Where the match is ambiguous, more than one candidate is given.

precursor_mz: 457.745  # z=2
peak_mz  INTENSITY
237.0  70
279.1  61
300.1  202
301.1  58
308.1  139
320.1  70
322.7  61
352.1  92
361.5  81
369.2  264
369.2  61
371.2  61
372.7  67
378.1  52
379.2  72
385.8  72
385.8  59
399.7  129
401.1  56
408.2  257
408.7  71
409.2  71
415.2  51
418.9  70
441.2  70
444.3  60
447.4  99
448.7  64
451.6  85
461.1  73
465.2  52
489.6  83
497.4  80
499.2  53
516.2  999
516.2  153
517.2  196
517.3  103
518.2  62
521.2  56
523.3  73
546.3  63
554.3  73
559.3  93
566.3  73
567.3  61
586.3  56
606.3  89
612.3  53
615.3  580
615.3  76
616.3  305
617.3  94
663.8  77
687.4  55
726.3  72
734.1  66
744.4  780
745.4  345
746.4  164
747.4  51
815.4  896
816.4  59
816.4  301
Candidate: VAEVFHGR - 99%
Modifications: none | Elemental formula: C41H63N13O11 | Theoretical neutral mass: 913.4770 Da | Bond coverage: 5 of 7
Peak annotations:
516.2	y(4)
815.4	y(7)
744.4	y(6)
615.3	y(5)
745.4	y(6) isotope
369.2	y(3)
408.2	y(7)^2
300.1	b(3)
308.1	y(5)^2
352.1	y(3)-NH3
726.3	y(6)-H2O
546.3	b(5)
816.4	y(7) isotope
499.2	y(4)-NH3

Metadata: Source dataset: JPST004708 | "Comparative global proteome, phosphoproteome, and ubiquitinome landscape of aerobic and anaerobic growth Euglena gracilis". The sample analysed here came from Euglena gracilis. Sample conditions: strain: NIES-48; material: cells; treatment: aerobic; medium: nitrogen-free modified Cramer-Myers medium pH 3.5; extract: K-epsilon-GG ubiquitin remnant peptide enrichment; method: timsTOF HT, 60 min gradient, DDA. The proteins underwent trypsin digestion. Expect fragment mass errors of up to 0.5 m/z.